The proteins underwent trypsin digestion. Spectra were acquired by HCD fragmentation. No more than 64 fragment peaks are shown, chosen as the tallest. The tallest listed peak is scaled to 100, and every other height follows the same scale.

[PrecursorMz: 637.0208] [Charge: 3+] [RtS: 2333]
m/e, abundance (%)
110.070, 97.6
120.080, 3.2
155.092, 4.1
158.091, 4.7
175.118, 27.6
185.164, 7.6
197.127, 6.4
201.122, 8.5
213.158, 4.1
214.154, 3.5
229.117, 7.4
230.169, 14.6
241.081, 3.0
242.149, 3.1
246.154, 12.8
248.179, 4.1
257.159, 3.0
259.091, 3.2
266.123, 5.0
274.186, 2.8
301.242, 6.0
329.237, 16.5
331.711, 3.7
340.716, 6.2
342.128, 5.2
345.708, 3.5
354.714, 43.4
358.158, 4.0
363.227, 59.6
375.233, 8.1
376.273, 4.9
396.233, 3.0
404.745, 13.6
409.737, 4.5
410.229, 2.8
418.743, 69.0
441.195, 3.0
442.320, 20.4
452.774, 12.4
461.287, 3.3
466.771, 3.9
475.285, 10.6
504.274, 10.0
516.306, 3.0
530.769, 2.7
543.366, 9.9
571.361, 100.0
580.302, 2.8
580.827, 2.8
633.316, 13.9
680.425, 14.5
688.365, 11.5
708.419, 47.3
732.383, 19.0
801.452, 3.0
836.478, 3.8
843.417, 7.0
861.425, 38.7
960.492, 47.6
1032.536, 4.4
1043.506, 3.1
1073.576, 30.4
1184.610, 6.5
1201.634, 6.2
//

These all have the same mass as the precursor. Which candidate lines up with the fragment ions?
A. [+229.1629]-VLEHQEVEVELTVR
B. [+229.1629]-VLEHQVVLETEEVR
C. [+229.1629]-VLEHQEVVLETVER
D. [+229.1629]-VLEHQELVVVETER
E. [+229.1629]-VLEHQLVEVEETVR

[+229.1629]-VLEHQLVEVEETVR (E).

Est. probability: 0.99
Explained peaks:
- y1, 175.12
- y2, 274.19
- y3, 375.23
- y4, 504.27
- y5, 633.32
- y6, 732.38
- y7, 861.43
- y8, 960.49
- y9, 1073.58
- y10, 1201.63
- b1, 329.24
- b2, 442.32
- b3, 571.36
- b4, 708.42
- b4(2+), 354.71
- b5, 836.48
- b5(2+), 418.74
- b6(2+), 475.29
- y1-NH3, 158.09
- y2-NH3, 257.16
- y7-H2O, 843.42
- y10-NH3, 1184.61
- b4-H2O(2+), 345.71
- b5-H2O(2+), 409.74
- b5-NH3(2+), 410.23
- b6-NH3(2+), 466.77
- b7-NH3(2+), 516.31
- b8-NH3(2+), 580.83
- a1, 301.24
- a3, 543.37
- a4, 680.43
- internal-LV-CO, 185.16
- internal-TV, 201.12
- internal-LV, 213.16
- internal-QL-CO, 214.15
- internal-VE, 229.12
- internal-EE-H2O, 241.08
- internal-QL, 242.15
- internal-EE, 259.09
- internal-HQ, 266.12
- internal-EVE, 358.16
- imm(H), 110.07
- intact tag, 230.17